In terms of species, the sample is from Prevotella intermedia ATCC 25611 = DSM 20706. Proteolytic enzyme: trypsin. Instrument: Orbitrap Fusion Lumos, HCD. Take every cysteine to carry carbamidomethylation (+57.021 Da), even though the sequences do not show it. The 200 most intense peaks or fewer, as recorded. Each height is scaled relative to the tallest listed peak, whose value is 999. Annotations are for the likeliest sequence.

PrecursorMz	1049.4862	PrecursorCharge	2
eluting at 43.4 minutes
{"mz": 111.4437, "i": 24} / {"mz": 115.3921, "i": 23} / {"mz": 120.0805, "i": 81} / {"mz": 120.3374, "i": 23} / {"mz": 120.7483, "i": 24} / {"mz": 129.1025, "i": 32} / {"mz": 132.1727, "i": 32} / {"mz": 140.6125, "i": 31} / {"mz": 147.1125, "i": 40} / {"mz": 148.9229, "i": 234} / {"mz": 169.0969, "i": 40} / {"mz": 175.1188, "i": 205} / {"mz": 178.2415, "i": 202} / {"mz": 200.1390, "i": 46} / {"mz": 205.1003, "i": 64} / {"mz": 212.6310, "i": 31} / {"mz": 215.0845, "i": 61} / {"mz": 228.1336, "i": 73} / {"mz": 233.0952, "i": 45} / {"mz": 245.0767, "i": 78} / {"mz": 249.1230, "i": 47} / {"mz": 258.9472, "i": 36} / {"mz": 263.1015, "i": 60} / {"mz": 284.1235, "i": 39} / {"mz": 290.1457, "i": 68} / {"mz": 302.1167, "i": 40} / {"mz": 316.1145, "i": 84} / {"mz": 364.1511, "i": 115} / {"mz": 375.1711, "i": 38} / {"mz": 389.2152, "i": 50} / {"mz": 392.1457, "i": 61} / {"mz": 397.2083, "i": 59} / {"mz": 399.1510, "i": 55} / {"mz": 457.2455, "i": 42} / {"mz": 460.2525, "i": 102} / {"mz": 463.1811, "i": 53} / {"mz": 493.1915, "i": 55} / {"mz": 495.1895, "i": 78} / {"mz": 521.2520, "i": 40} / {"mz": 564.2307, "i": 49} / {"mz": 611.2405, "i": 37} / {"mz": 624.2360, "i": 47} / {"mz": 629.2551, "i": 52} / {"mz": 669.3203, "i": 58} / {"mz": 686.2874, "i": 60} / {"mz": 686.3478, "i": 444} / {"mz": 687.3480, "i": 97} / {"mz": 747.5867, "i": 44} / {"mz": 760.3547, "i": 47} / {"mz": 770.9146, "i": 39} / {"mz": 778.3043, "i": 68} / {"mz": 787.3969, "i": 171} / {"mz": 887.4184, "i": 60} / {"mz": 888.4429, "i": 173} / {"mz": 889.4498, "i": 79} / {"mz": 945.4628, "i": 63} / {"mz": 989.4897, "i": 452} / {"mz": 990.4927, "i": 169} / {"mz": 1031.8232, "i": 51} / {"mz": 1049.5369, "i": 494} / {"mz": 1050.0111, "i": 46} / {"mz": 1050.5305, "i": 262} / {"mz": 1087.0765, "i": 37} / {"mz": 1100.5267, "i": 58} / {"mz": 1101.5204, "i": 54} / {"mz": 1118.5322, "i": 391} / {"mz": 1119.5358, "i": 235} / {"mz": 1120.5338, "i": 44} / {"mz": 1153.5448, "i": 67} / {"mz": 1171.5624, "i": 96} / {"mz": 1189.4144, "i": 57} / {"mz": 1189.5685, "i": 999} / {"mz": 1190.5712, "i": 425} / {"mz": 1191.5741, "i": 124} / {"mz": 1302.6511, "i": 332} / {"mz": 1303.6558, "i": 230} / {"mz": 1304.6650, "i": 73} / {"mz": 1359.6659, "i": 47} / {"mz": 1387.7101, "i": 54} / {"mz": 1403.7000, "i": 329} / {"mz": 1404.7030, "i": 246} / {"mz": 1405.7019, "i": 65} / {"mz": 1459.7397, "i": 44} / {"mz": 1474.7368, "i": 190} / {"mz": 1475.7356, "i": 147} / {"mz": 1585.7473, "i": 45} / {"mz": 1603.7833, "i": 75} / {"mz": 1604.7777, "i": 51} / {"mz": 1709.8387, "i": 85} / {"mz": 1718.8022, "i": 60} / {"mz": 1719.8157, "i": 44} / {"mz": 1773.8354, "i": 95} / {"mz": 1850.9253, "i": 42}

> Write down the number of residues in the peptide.
Peptide length = 19 residues.

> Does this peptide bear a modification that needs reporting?
No, there is none to report.

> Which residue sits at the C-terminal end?
The residue is arginine (R).

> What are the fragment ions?
1189.57 = y11; 989.49 = y9; 686.35 = y6; 1190.57 = y11 13C; 1118.53 = y10; 1302.65 = y12; 1403.70 = y13; 1404.70 = y13 13C; 1119.54 = y10 13C; 1303.66 = y12 13C; 175.12 = y1; 1474.74 = y14; 888.44 = y8; 787.40 = y7; 990.49 = y9 13C; 1475.74 = y14 13C; 1191.57 = y11 13C2; 364.15 = internal TFD; 460.25 = y4; 687.35 = y6 13C; 1171.56 = y11-H2O; 316.11 = internal DEA; 120.08 = imm F; 889.45 = y8 13C; 495.19 = b4; 245.08 = internal DE; 1603.78 = y15; 1304.67 = y12 13C2; 290.15 = y2; 778.30 = b7-H2O; 1405.70 = y13 13C2; 205.10 = a2; 215.08 = b2-H2O; 392.15 = internal FDE; 1718.80 = y16; 263.10 = internal FD; 397.21 = internal PEAV; 1100.53 = y10-H2O; 669.32 = y6-NH3; 493.19 = internal TFDE; 1101.52 = y10-H2O 13C; 463.18 = internal FDEA; 1604.78 = y15 13C; 389.22 = y3; 624.24 = b5; 249.12 = internal TF; 233.10 = b2; 1719.82 = y16 13C; 1120.53 = y10 13C2

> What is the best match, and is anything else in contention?
MTFDEATLAETTTPEAVDR
How sure: 99%

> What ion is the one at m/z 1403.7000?
The m/z 1403.7000 peak is y13, meaning the last 13 residues (TLAETTTPEAVDR), charge 1+.

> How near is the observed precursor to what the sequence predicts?
The calculated m/z equals 1049.4859; accordingly, the error equals +0.3 ppm.